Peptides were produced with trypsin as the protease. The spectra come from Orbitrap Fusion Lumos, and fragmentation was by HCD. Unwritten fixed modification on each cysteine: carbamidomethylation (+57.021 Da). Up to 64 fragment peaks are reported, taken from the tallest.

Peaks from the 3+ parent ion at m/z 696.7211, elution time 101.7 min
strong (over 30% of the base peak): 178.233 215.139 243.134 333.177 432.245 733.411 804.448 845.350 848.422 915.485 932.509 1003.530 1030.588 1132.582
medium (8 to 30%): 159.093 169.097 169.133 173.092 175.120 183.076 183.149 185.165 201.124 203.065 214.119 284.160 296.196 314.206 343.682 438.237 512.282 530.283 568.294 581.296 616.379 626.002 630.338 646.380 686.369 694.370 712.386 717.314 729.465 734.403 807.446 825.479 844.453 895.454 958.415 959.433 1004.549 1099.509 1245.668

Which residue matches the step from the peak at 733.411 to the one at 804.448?
The separation is 71.037, consistent with alanine (A) at residue mass 71.037.

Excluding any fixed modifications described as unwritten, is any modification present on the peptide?
No, none.

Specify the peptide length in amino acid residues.
The peptide is 20 residues long.

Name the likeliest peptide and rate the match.
LESTVLSILEAQASTLVGEK
How sure: very high, 99%

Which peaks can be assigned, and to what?
y3 333.177; y4 432.245; y6 646.380; y7 733.411; y8 804.448; y9 932.509; y10 1003.530; y11 1132.582; y12 1245.668; b2 243.134; b5 530.283; y9-NH3 915.485; b7-H2O 712.386; b8-H2O 825.479; a2 215.139; TV internal 201.124; TVL-H2O internal 296.196; TVL internal 314.206